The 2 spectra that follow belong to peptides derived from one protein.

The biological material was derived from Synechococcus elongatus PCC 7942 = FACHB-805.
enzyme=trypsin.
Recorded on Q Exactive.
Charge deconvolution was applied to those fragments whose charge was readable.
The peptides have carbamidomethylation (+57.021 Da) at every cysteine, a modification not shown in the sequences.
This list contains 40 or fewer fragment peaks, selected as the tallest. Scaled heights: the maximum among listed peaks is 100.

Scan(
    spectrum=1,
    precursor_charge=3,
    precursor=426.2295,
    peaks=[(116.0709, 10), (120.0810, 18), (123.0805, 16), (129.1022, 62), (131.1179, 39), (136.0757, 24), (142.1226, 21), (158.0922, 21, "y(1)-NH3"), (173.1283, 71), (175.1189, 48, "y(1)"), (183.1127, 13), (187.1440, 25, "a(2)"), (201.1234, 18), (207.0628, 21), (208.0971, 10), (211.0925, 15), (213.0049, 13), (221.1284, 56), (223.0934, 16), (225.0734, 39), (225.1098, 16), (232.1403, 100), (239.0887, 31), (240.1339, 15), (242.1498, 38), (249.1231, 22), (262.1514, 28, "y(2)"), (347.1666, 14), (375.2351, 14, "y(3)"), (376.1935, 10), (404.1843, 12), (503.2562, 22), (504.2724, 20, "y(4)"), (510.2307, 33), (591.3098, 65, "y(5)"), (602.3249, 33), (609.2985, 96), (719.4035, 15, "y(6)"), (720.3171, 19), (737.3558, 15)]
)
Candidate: ITVDEKSELSR (confidence 99%)

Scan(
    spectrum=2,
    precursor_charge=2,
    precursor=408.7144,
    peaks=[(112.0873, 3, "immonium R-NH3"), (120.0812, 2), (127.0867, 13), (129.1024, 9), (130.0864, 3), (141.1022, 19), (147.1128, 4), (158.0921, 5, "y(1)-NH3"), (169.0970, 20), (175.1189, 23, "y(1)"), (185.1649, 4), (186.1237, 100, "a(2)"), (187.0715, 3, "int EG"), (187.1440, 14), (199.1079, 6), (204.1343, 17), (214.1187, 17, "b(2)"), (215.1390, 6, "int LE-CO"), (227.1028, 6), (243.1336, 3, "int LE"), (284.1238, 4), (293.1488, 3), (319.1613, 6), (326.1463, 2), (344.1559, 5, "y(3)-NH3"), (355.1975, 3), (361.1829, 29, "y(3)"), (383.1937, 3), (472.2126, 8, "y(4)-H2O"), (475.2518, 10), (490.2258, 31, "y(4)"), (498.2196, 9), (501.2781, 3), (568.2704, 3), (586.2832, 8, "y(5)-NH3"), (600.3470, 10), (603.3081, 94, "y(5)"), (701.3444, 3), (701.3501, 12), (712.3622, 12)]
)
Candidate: NVLEGER (confidence 95%)

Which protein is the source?
Circadian clock oscillator protein KaiC (kaiC, Q79PF4).

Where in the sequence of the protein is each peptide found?
NVLEGER (209-215), ITVDEKSELSR (497-507).

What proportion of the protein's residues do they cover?
18 of 519 residues covered (3%).